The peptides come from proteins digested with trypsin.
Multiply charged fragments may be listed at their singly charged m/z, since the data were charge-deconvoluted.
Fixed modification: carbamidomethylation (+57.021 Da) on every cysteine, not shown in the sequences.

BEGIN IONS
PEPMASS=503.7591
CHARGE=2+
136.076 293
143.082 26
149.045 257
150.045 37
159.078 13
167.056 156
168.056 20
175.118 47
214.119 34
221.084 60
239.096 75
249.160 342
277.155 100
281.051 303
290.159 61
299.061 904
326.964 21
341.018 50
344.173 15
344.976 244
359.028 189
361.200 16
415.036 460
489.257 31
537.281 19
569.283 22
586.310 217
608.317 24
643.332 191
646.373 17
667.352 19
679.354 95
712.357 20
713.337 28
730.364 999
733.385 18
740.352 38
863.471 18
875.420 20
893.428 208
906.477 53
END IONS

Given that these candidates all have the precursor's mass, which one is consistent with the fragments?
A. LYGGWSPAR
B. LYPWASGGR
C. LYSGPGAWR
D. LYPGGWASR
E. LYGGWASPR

LYSGPGAWR, listed as C. b and y ions matched in the spectrum: 4 for A, 4 for B, 8 for C, 4 for D and 4 for E.

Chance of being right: 99%
Fragment assignments: 136.08: imm Y; 175.12: y1; 249.16: a2; 277.16: b2; 344.17: y2-NH3; 361.20: y2; 489.26: y4; 569.28: y5-NH3; 586.31: y5; 643.33: y6; 712.36: y7-H2O; 713.34: y7-NH3; 730.36: y7; 875.42: y8-H2O; 893.43: y8